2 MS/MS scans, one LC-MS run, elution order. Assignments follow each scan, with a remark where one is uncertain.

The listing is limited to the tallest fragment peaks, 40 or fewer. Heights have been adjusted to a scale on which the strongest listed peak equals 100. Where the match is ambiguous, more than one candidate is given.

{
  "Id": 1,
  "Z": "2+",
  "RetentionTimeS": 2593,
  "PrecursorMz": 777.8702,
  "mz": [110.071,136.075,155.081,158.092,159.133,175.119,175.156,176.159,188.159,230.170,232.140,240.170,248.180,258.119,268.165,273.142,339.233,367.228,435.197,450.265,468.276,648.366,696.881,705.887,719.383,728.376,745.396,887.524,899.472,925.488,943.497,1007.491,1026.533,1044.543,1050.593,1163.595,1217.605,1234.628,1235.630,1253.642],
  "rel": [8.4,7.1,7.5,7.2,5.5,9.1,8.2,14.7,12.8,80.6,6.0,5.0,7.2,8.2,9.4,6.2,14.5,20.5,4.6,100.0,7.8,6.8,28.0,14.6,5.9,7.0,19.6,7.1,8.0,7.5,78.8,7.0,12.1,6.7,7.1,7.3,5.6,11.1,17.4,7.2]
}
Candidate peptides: unassigned

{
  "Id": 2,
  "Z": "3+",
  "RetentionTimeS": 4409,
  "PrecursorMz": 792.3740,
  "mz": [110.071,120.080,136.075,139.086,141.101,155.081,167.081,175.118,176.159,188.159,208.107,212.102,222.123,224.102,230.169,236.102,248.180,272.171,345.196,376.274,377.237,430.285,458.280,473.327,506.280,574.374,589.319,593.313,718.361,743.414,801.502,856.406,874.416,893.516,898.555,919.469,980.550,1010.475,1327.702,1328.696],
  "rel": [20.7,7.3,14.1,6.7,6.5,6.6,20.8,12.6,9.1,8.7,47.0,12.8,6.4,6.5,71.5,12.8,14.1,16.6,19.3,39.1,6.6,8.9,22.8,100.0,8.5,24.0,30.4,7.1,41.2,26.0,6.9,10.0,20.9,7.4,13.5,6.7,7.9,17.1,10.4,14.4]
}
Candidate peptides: none found

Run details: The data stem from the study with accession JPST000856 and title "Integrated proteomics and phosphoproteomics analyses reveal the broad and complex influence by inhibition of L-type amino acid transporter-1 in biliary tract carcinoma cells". Sample origin: Homo sapiens. Sample conditions: strain: KKU-100; material: biliary tract cancer cells; extract: IMAC phosphopeptide enrichment. Proteolysis: trypsin. Spectrometer: Q Exactive.